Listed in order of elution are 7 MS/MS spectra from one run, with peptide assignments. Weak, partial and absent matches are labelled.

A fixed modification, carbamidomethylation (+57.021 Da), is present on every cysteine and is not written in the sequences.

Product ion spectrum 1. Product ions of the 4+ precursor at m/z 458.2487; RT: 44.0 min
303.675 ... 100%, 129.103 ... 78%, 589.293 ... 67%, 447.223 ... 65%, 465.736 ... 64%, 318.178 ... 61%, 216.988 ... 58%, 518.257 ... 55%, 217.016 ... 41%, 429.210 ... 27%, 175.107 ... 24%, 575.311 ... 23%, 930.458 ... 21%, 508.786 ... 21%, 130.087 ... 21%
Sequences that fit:
1) TTSIKHFDIVVAAEGNK	0.90
Marked peaks:
m/z 129.10: y1-H2O+
m/z 130.09: y1-NH3+
m/z 175.11: a2+
m/z 318.18: y3+
m/z 429.21: y4-H2O+
m/z 447.22: y4+
m/z 465.74: b8++
m/z 518.26: y5+
m/z 589.29: y6+
m/z 930.46: b8+

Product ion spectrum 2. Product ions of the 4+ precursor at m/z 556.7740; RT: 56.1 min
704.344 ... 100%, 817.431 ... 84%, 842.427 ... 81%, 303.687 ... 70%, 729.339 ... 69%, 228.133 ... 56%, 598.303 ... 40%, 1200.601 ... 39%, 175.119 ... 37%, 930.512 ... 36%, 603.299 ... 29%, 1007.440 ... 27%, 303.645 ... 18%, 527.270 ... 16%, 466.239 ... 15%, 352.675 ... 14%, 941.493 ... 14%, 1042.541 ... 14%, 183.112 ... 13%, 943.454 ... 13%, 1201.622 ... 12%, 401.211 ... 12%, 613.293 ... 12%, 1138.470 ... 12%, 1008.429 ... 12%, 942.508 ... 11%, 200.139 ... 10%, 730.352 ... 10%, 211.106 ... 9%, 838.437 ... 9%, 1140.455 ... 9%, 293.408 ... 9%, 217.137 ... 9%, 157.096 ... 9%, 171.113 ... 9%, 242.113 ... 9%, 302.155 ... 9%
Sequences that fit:
1) GVNAM(+15.99)RGEGFGAMIITHYQR	0.45
2) GVNAMRGEGFGAM(+15.99)IITHYQR	0.40
Same sequence; the site is what is uncertain.
Marked peaks, taking the likeliest candidate:
m/z 157.10: b2+
m/z 175.12: y1+
m/z 302.16: y4++
m/z 352.68: y5++
m/z 466.24: y3+
m/z 603.30: y4+
m/z 704.34: y5+
m/z 817.43: y6+
m/z 930.51: y7+
Another precursor seems to contribute: INLQGTTVLMATHNR, 3+, precursor 556.97. Ions: b2+ 228.13, y4+ 527.27, y5+ 598.30, y6+ 729.34, y7+ 842.43, y8+ 941.49, y9+ 1042.54

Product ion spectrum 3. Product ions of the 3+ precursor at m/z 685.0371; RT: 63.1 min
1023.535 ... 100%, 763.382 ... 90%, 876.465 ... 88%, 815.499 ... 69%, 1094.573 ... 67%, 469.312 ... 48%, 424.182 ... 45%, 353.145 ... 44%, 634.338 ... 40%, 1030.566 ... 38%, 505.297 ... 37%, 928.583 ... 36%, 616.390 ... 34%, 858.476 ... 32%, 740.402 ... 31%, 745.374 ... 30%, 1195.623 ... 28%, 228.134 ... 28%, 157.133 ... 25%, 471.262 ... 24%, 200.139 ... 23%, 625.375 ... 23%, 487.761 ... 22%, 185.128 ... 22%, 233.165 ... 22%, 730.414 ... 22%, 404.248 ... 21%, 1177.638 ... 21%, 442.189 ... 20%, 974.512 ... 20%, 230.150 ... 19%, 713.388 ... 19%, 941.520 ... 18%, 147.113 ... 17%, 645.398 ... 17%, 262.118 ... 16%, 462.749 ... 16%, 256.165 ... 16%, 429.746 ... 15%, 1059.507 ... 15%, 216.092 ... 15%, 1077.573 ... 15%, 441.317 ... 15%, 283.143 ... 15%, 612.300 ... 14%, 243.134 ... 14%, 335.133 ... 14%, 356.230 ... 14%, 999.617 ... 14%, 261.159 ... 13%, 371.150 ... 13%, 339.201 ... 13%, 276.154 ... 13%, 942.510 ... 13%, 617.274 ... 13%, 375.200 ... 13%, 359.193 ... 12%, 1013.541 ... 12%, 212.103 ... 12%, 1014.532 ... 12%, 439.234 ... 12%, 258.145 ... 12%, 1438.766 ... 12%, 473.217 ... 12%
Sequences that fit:
1) KINIFNQTAFLEETKEK	0.99
Marked peaks:
m/z 147.11: y1+
m/z 200.14: IN-CO internal
m/z 228.13: IN internal
m/z 230.15: TK internal
m/z 233.17: IF-CO internal
m/z 243.13: LE internal
m/z 258.15: y2-H2O+
m/z 261.16: IF internal
m/z 262.12: FN internal
m/z 276.15: y2+
m/z 339.20: b3-NH3+
m/z 356.23: b3+
m/z 359.19: ETK internal
m/z 375.20: NIF internal
m/z 404.25: y3+
m/z 429.75: b7++
m/z 441.32: a4+
m/z 469.31: b4+
m/z 471.26: b8-H2O++
m/z 505.30: y4+
m/z 616.39: b5+
m/z 634.34: y5+
m/z 713.39: b6-NH3+
m/z 730.41: b6+
m/z 745.37: y6-H2O+
m/z 763.38: y6+
m/z 858.48: b7+
m/z 876.47: y7+
m/z 941.52: b8-H2O+
m/z 942.51: b8-NH3+
m/z 1013.54: b9-NH3+
m/z 1023.54: y8+
m/z 1030.57: b9+
m/z 1094.57: y9+
m/z 1177.64: b10+
m/z 1195.62: y10+

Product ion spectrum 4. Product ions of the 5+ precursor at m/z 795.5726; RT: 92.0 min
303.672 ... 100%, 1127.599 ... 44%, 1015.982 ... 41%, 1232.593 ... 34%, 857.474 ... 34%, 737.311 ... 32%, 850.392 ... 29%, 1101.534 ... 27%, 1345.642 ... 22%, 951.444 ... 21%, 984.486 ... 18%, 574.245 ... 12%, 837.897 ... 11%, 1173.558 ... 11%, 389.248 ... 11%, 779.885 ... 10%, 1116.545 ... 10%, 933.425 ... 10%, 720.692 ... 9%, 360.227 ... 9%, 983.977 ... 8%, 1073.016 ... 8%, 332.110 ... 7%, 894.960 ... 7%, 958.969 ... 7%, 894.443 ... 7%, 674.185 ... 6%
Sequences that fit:
1) GKSEGDYITFTDTDVNSLDEIDM(+15.99)FHPTYTYINKK	0.60
Marked peaks:
m/z 332.11: DTD internal
m/z 389.25: y3+
m/z 574.25: b6+
m/z 737.31: b7+
m/z 779.89: y12++
m/z 850.39: b8+
m/z 933.43: b9-H2O+
m/z 951.44: b9+
m/z 983.98: y16-CH4SO++
m/z 1015.98: y16++
m/z 1127.60: y9+

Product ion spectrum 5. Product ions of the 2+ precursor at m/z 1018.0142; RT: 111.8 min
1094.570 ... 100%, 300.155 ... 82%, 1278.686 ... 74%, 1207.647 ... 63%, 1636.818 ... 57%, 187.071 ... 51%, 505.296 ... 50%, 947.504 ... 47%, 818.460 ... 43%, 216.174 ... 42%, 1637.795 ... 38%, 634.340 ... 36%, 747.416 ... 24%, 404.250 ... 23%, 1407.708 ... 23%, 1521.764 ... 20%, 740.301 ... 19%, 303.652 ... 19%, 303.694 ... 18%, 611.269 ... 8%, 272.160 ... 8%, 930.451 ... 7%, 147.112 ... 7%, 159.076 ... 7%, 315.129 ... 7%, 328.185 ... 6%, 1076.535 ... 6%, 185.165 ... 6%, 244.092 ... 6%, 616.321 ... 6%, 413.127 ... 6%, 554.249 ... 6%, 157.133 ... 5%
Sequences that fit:
1) GELVDNEALFEALETGTVK	0.99
Marked peaks:
m/z 147.11: y1+
m/z 159.08: a2+
m/z 187.07: b2+
m/z 244.09: NE internal
m/z 272.16: a3+
m/z 300.16: b3+
m/z 315.13: NEA internal
m/z 328.19: LVD internal
m/z 404.25: y4+
m/z 505.30: y5+
m/z 611.27: b6-NH3+
m/z 616.32: y6-H2O+
m/z 634.34: y6+
m/z 740.30: b7-NH3+
m/z 747.42: y7+
m/z 818.46: y8+
m/z 947.50: y9+
m/z 1094.57: y10+
m/z 1207.65: y11+
m/z 1278.69: y12+
m/z 1521.76: y14+
m/z 1636.82: y15+

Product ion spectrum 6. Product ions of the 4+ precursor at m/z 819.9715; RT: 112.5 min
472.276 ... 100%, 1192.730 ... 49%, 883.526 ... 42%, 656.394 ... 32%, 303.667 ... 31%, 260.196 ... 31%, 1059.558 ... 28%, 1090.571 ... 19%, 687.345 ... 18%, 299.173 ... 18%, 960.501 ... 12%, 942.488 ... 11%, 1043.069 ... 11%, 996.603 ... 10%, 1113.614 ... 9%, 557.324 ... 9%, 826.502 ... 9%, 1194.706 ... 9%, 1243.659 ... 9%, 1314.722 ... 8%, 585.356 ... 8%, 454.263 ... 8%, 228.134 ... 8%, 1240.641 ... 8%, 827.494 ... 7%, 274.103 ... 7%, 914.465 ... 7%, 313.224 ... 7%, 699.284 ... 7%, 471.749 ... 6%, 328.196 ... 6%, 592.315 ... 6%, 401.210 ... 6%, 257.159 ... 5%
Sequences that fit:
1) KVESISTQSVLAAQMAAQKLPVIGGIAIPDLK	0.90
Marked peaks:
m/z 228.13: IGG internal
m/z 257.16: QK internal
m/z 260.20: y2+
m/z 299.17: GGIA internal
m/z 328.20: AQK internal
m/z 454.26: y4-H2O+
m/z 471.75: b9-H2O++
m/z 472.28: y4+
m/z 557.32: b5+
m/z 585.36: y5+
m/z 656.39: y6+
m/z 826.50: y8+
m/z 883.53: y9+
m/z 942.49: b9-H2O+
m/z 960.50: b9+
m/z 996.60: y10+
m/z 1043.07: b20++
m/z 1059.56: b10+
m/z 1192.73: y12+
m/z 1314.72: b13+

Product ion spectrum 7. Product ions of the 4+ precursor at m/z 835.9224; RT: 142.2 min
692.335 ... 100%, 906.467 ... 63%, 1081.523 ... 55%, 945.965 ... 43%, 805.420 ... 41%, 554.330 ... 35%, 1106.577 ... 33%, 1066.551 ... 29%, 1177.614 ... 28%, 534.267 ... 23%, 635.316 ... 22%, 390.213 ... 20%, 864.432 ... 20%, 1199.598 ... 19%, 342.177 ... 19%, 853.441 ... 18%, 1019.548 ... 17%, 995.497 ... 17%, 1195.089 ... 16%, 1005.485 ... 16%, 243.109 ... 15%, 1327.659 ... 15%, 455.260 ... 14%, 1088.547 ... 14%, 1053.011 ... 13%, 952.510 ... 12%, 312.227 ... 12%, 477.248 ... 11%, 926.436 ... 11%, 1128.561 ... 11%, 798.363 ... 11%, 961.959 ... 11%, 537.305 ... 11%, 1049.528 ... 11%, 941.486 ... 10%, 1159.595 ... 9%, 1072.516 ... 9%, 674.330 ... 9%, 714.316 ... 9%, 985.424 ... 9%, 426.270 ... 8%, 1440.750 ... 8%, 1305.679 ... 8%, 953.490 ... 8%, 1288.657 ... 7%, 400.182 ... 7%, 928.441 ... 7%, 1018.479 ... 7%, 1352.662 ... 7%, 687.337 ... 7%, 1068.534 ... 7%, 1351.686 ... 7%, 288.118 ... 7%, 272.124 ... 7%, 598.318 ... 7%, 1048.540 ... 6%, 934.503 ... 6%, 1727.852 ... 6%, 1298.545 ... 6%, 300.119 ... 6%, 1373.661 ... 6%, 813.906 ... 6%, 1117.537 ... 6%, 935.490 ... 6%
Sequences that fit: none found

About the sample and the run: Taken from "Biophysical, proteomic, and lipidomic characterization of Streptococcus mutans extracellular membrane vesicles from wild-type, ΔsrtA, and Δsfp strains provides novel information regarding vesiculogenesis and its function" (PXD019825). Sample origin: Streptococcus mutans serotype C. Protein cleavage by trypsin. The mass spectrometer used for acquisition was Q Exactive HF.